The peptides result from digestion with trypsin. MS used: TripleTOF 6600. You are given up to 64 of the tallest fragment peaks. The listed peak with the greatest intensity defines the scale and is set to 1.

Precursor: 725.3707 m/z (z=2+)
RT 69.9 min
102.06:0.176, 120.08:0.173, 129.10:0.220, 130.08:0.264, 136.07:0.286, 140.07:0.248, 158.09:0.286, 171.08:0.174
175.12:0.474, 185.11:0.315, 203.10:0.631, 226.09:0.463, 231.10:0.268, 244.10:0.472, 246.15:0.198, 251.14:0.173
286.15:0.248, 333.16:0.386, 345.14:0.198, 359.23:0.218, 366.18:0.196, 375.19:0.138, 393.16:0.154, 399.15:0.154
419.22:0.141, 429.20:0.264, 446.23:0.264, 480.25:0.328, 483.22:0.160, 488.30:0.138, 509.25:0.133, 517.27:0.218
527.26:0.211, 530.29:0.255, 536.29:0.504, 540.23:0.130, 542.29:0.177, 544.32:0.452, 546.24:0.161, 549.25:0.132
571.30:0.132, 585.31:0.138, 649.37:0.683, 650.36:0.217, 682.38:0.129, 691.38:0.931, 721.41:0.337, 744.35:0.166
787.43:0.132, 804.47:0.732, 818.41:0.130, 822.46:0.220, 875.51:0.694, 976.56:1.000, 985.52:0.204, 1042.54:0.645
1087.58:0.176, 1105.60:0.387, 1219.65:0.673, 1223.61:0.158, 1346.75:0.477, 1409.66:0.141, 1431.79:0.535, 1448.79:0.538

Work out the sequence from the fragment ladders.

For precursor m/z 725.3707 and charge 2+: neutral mass 1448.727 Da.

The y ladder begins at 19.018 (water plus a proton) and is read from the C-terminus:
y1 175.12: +156.10 = R
y2 246.15: +71.03 = A
y 544.32: +298.17 = an unresolved gap
y 691.38: +147.06 = F
y 804.47: +113.09 = L/I
y 875.51: +71.04 = A
y 976.56: +101.05 = T
y 1105.60: +129.04 = E
y 1219.65: +114.05 = N
What remains between the final y ion and the whole peptide (MH+)? 230.08 = possibly E + T

The b ladder begins at 1.007 (a proton) and is read from the N-terminus:
b2 231.10: +230.09 = possibly E + T, or M + V
b3 345.14: +114.04 = N

Sequence with mass gaps: <gap 230.09>NETALF<gap 298.17>AR. L = Leu or Ile.

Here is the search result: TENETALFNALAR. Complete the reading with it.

The gap of 230.09 is TE, calculated 230.090.
The gap of 298.17 is NAL, calculated 298.164.
The peptide's calculated mass is 1448.726 Da.

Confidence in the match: firm
Peak annotations: 120.08 imm. F, 158.09 y1-NH3, 175.12 y1, 203.10 a2, 231.10 b2, 246.15 y2, 333.16 internal FNA, 345.14 b3, 544.32 y5, 691.38 y6, 804.47 y7, 875.51 y8, 976.56 y9, 1087.58 y10-H2O, 1105.60 y10, 1219.65 y11